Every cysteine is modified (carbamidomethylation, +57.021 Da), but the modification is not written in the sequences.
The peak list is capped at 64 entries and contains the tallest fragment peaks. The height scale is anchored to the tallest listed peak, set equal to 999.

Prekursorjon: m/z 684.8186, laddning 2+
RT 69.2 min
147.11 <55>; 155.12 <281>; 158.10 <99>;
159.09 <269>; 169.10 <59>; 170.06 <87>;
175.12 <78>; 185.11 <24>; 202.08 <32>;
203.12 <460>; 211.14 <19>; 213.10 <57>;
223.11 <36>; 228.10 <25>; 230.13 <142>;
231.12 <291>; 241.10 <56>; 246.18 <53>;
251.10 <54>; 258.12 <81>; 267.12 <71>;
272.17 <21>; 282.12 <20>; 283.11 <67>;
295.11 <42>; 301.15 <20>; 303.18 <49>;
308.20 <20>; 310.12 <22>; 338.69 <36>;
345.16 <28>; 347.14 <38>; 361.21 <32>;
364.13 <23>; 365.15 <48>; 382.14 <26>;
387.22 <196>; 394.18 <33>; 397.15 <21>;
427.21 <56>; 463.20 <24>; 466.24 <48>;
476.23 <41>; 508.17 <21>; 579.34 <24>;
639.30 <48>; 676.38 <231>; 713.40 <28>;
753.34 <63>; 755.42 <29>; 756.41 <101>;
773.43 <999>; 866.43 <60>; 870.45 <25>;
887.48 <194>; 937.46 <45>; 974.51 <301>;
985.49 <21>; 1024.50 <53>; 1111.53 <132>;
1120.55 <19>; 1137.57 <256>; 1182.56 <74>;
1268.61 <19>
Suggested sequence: WASSALNYDDVK
Confidence: 90%
Modified residues: none; Formula: C61H89N15O21; Precursor error: -9.6 ppm; Intensity explained: 20%; Bonds covered: 11 of 11; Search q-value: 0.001; Protein: 1110059p08rik-like protein (732946, Q1HQ07); Location: 280-291; Residues the ladder does not order: none
What each peak is:
147.11 <55> "y1"; 155.12 <281> "?"; 158.10 <99> "?";
159.09 <269> "imm. W"; 169.10 <59> "?"; 170.06 <87> "?";
175.12 <78> "?"; 185.11 <24> "?"; 202.08 <32> "?";
203.12 <460> "?"; 211.14 <19> "?"; 213.10 <57> "?";
223.11 <36> "?"; 228.10 <25> "?"; 230.13 <142> "a2";
231.12 <291> "?"; 241.10 <56> "?"; 246.18 <53> "y2";
251.10 <54> "?"; 258.12 <81> "b2"; 267.12 <71> "?";
272.17 <21> "?"; 282.12 <20> "?"; 283.11 <67> "?";
295.11 <42> "?"; 301.15 <20> "?"; 303.18 <49> "?";
308.20 <20> "?"; 310.12 <22> "?"; 338.69 <36> "?";
345.16 <28> "b3"; 347.14 <38> "?"; 361.21 <32> "y3";
364.13 <23> "?"; 365.15 <48> "?"; 382.14 <26> "?";
387.22 <196> "?"; 394.18 <33> "?"; 397.15 <21> "?";
427.21 <56> "?"; 463.20 <24> "?"; 466.24 <48> "?";
476.23 <41> "y4"; 508.17 <21> "?"; 579.34 <24> "?";
639.30 <48> "y5"; 676.38 <231> "?"; 713.40 <28> "?";
753.34 <63> "y6"; 755.42 <29> "?"; 756.41 <101> "?";
773.43 <999> "?"; 866.43 <60> "y7"; 870.45 <25> "?";
887.48 <194> "?"; 937.46 <45> "y8"; 974.51 <301> "?";
985.49 <21> "?"; 1024.50 <53> "y9"; 1111.53 <132> "y10";
1120.55 <19> "?"; 1137.57 <256> "?"; 1182.56 <74> "y11";
1268.61 <19> "?"

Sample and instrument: Source organism: Bombyx mori. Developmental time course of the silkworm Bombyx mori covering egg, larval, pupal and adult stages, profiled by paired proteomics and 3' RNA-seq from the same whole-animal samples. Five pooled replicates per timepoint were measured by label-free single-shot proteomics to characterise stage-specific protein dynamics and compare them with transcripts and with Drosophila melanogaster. The proteins were cleaved with trypsin. Run on Orbitrap Exploris 480, fragmented with HCD.